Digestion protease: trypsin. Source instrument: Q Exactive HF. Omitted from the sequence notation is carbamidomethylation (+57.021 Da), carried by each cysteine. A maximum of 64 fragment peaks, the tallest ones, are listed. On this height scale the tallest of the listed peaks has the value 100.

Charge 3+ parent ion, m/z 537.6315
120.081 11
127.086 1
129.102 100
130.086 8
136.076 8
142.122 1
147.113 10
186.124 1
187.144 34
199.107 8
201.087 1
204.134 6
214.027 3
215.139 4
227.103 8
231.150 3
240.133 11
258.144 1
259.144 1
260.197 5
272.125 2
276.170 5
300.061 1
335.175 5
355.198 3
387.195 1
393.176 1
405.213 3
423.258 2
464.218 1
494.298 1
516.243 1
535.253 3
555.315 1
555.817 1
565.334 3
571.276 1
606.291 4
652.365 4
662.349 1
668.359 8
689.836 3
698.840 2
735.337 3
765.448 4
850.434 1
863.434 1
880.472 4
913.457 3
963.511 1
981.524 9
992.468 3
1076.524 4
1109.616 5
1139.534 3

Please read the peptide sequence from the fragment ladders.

A neutral mass of 1609.873 Da follows from the precursor at m/z 537.6315 with charge 3+.

y ions: C-terminus first, starting mass water plus a proton (19.018):
y1 147.113: +128.095 = K
y2 260.197: +113.084 = L/I
y3 423.258: +163.061 = Y
y4 494.298: +71.040 = A
y5 565.334: +71.036 = A
y6 652.365: +87.031 = S
y7 765.448: +113.083 = L/I
y8 880.472: +115.024 = D
y9 981.524: +101.052 = T
y10 1109.616: +128.092 = K
Intact peptide (MH+) less the final y ion: 501.26 = an open gap

Putting the steps together: [501.26 Da]KTDLSAAYLK. This is not a full sequence. I and L are not distinguished.

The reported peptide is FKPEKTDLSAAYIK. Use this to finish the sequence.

Gap 501.26 -> FKPE (501.259)
The peptide's calculated mass is 1609.872 Da.

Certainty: 0.99
Peak identities:
| m/z | ion |
|---|---|
| 120.081 | immonium F |
| 129.102 | y1-H2O+ |
| 130.086 | y1-NH3+ |
| 136.076 | immonium Y |
| 147.113 | y1+ |
| 259.144 | b2-NH3+ |
| 260.197 | y2+ |
| 276.170 | b2+ |
| 355.198 | KPE internal |
| 393.176 | SAAY internal |
| 423.258 | y3+ |
| 494.298 | y4+ |
| 555.315 | y10++ |
| 555.817 | y10++ isotope |
| 565.334 | y5+ |
| 652.365 | y6+ |
| 668.359 | y12++ |
| 765.448 | y7+ |
| 880.472 | y8+ |
| 963.511 | y9-H2O+ |
| 981.524 | y9+ |
| 1109.616 | y10+ |
Likely co-fragmented peptide: TIEKFEKEAAEMGK, charge 3, m/z 537.61; its peaks: y2+ 204.134, b2+ 215.139, y3+ 335.175, y4+ 464.218, y5+ 535.253, y6+ 606.291, y7+ 735.337, y9+ 992.468, y10+ 1139.534